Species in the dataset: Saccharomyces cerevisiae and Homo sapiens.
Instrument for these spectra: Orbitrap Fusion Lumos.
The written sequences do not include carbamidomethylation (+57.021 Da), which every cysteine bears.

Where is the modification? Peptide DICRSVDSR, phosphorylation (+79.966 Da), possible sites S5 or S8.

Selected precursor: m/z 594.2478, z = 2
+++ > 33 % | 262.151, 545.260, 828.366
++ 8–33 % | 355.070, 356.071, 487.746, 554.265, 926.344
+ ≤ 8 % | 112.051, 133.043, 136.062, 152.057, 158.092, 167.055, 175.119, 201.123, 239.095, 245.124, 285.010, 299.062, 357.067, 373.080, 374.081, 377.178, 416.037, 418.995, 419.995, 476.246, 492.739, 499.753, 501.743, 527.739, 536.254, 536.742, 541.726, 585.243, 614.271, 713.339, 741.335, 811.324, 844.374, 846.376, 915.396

S5, not S8, is consistent with y2 at 262.151, b6 at 811.324 and b7 at 926.344. The position is S5, as in DICRS[+79.9663]VDSR.

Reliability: 99%
Peak labels: y2 262.151, b7-H3PO4 828.366, b7 926.344, y8-H3PO4²⁺ 487.746, a2 201.123, b6-H3PO4 713.339, parent-H2O²⁺ 585.243, y1 175.119, b5-H3PO4 614.271, b6 811.324, y4 476.246, y3 377.178, y2-NH3 245.124, y1-NH3 158.092, Imm-C(cam) 133.043, b8-H3PO4 915.396